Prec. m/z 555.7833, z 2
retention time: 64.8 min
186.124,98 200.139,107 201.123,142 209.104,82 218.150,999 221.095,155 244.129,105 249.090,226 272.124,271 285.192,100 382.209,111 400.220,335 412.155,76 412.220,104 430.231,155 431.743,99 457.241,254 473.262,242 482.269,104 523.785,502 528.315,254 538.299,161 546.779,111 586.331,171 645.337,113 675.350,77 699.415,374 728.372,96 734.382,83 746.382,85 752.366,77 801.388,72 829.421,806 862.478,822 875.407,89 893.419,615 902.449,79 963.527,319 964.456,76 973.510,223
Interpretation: M[Oxidation]TYLRPDAK 99%
Mass error: -1.7 ppm
Intensity explained: 70%
Bonds covered: 7 of 8
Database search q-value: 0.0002
From protein: S-adenosylmethionine synthase (metK, Q8KEG7)
Location: 166-174
Precursor neutral mass: 1109.552 Da
Fragment annotation:
218.150  y2
862.478  y7
829.421  b7-CH4SO
893.419  b7
523.785  prec-CH4SO++
699.415  y6
963.527  y8
473.262  y8-H2O++
249.090  b2
586.331  y5
430.231  y4
221.095  a2
201.123  y2-NH3
546.779  prec-H2O++
200.139  y2-H2O
412.220  y4-H2O
482.269  y8++
431.743  y7++
875.407  b7-H2O
412.155  b3
964.456  b8

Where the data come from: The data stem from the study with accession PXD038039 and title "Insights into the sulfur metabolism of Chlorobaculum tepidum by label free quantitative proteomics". Derived from Chlorobaculum tepidum TLS. Conditions of this sample: material: whole cell lysate; time: 20 hours post incubation. Digested with trypsin. Peptide fragmentation: HCD.